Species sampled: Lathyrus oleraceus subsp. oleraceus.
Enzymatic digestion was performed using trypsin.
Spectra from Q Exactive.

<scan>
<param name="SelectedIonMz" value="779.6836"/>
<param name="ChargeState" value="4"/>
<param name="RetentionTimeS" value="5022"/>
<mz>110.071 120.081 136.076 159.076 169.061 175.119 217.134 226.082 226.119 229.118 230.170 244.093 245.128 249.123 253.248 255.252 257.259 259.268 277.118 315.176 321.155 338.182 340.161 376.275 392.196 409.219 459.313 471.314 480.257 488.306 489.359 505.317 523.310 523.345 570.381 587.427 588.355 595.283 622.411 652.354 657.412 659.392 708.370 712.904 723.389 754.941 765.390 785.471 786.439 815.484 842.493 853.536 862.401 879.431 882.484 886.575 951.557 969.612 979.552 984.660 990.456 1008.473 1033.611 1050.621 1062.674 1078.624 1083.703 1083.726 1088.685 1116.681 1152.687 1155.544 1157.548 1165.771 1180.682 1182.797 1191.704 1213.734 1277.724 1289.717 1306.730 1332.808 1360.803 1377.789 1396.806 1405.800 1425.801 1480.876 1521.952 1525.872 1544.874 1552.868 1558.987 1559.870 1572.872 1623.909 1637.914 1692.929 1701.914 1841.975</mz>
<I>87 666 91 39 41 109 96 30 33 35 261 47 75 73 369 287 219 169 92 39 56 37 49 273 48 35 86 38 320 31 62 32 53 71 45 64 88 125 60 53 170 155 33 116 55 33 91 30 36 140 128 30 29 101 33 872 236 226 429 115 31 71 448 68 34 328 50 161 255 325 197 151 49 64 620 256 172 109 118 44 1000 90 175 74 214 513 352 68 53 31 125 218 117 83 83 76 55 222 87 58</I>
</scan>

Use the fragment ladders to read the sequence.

The precursor at m/z 779.6836 with charge 4+ has a neutral mass of 3114.705 Da.

y-ion ladder, read starting at the C-terminus, from H2O plus a proton (19.018):
y1 376.275: +357.257 = K(+229.16)
y2 523.310: +147.035 = M(+15.99)
y3 652.354: +129.044 = E
y4 723.389: +71.035 = A
The whole peptide (MH+) lies 2392.32 above the last y ion, matching a gap that this step does not resolve

b ions, from the N-terminus, starting at a proton (1.007):
b2 471.314: +470.307 = a gap that could be L/I + Q, after taking off the terminal +229.16
b3 570.381: +99.067 = V
b4 657.412: +87.031 = S
b5 785.471: +128.059 = Q
b6 842.493: +57.022 = G
b7 979.552: +137.059 = H
b8 1078.624: +99.072 = V
b9 1191.704: +113.080 = L/I
b10 1306.730: +115.026 = D
b11 1405.800: +99.070 = V
b12 1552.868: +147.068 = F
b13 1623.909: +71.041 = A

Across the two ladders, b 1623.909 to the complement of y 723.389: 769.42 = a gap that this step does not resolve

Combined: [470.307 Da]VSQGHVLDVFA[769.42 Da]AEM[Oxidation]K[TMT6plex]. These steps give only the mass of each gap. Mass does not tell L from I, so L stands for either.

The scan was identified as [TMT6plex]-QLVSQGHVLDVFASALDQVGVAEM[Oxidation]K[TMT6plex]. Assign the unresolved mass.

- [TMT6plex]-QL: calculated 470.306, observed 470.307
- SALDQVGV: calculated 769.397, observed 769.42
Total: 3114.679 Da calculated, 3114.705 Da from the precursor.

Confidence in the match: 0.90
Fragment matches: imm(H) 110.071, imm(F) 120.081, whole tag 230.170, y1 376.275, y2-CH4SO 459.313, b2 471.314, y2 523.310, b3 570.381, y3-CH4SO 588.355, y3 652.354, b4 657.412, y4-CH4SO 659.392, y4 723.389, b5 785.471, y6-CH4SO 815.484, b6 842.493, b15-H2O++ 882.484, a7 951.557, b7 979.552, a8 1050.621, b8 1078.624, b9 1191.704, b10 1306.730, b11 1405.800, b12 1552.868, b13 1623.909, b14-H2O 1692.929
Probably co-isolated: [TMT6plex]-K[TMT6plex]IADM[Oxidation]FPFFEGTVFENGIDAAYR/4 at m/z 778.91, with y1 175.119, y2 338.182, y3 409.219, y4 480.257, y5 595.283, y6 708.370, y7 765.390, y8 879.431, b4 886.575, y9 1008.473, b5 1033.611, y10 1155.544, b6 1180.682, b7 1277.724